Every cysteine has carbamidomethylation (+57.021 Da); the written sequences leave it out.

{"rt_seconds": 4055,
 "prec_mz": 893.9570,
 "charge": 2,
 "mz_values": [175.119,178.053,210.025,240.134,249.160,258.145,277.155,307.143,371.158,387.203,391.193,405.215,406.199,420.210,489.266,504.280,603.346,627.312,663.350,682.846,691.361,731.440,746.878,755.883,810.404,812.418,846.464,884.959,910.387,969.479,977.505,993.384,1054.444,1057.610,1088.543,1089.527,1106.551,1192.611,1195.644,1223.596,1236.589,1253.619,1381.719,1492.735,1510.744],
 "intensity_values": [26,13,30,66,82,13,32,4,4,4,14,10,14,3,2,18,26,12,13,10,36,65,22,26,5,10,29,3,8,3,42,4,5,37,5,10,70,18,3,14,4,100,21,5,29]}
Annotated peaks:
175.12 y1
240.13 int. EK-H2O
249.16 a2
258.15 int. EK
277.16 b2
387.20 int. EKF-H2O
391.19 y3
405.22 int. EKF
406.20 b3
504.28 y4
603.35 y5
627.31 y10++
663.35 b5-H2O
682.85 y11-NH3++
691.36 y11++
731.44 y6
746.88 y12-H2O++
755.88 y12++
810.40 b6
812.42 y13++
846.46 y7
884.96 p-H2O++
977.51 y8
1088.54 y9-H2O
1089.53 y9-NH3
1106.55 y9
1236.59 y10-NH3
1253.62 y10
1381.72 y11
1492.74 y12-H2O
1510.74 y12
Putative peptide: YIEKFEMDKVLSER (very high)
Modified residues: none | Chemical formula: C80H127N19O25S | Mass error: +1.3 ppm | Explained intensity: 85% | Bond coverage: 12 of 13 | Measured neutral mass: 1785.899 Da | Order taken from the database: S12-E13

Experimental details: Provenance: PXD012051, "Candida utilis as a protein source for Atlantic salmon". In terms of species, the sample is from Salmo salar. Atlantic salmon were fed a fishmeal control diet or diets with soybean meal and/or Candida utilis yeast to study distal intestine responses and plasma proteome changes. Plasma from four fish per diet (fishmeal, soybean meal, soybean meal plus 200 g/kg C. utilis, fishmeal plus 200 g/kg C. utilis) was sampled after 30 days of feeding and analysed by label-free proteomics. Conditions of this sample: material: blood plasma. The proteins were cleaved with trypsin. The instrument in this experiment was Q Exactive.